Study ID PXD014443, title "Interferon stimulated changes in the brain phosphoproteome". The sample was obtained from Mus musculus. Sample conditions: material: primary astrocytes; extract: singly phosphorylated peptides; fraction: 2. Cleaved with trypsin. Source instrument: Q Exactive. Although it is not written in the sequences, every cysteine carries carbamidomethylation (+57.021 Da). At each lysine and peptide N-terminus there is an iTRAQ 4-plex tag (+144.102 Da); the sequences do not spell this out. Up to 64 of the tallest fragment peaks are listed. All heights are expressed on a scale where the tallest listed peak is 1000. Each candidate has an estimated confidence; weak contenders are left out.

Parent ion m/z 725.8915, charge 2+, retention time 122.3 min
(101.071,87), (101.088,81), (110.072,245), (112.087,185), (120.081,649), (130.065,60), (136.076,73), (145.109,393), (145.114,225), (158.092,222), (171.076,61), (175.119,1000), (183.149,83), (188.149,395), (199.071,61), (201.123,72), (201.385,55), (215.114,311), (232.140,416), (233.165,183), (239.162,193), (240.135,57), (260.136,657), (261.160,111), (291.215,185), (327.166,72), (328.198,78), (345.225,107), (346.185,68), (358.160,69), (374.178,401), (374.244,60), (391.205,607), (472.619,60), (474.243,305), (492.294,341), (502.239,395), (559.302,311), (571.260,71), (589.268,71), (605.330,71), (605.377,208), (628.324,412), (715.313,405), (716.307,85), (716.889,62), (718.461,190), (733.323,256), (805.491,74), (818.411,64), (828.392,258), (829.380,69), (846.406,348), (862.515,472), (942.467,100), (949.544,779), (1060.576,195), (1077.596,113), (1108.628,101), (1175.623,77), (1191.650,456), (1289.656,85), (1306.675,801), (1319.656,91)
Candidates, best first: {"DNQSGSLLFIGR": 0.99}
Formula: C60[13C]3H103N18[15N]O20
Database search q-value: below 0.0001
Protein: Serpin H1 (Serpinh1, P19324)
Location: 393-404
Neutral mass: 1449.768 Da
Fragment ions: {"immonium Q": 101.07, "immonium R-NH3": 112.09, "immonium F": 120.08, "cleaved tag": 145.11, "y(1)-NH3": 158.09, "y(1)": 175.12, "internal SL": 201.12, "y(2)-NH3": 215.11, "y(2)": 232.14, "internal LF-CO": 233.17, "b(1)": 260.14, "internal LF": 261.16, "y(3)-NH3": 328.20, "y(3)": 345.23, "a(2)": 346.19, "b(2)": 374.18, "internal LLF": 374.24, "a(3)": 474.24, "y(4)": 492.29, "b(3)": 502.24, "b(4)-H2O": 571.26, "b(4)": 589.27, "y(5)": 605.38, "b(6)-H2O": 715.31, "precursor-H2O^2+": 716.89, "y(6)": 718.46, "b(6)": 733.32, "y(7)": 805.49, "a(7)": 818.41, "b(7)-H2O": 828.39, "b(7)-NH3": 829.38, "b(7)": 846.41, "y(8)": 862.52, "b(8)-NH3": 942.47, "y(9)": 949.54, "y(10)-NH3": 1060.58, "y(10)": 1077.60, "y(11)": 1191.65}